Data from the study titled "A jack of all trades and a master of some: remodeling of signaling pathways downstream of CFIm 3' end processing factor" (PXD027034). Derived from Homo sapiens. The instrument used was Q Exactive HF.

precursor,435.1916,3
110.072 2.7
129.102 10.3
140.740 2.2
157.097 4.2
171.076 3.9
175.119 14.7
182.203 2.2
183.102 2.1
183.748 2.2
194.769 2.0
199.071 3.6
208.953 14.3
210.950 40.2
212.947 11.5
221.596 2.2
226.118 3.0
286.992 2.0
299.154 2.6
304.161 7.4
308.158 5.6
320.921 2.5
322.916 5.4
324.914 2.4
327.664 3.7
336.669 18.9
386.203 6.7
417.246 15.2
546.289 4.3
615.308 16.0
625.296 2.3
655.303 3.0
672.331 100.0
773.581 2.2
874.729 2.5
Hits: no peptide assigned
Measured neutral mass: 1302.553 Da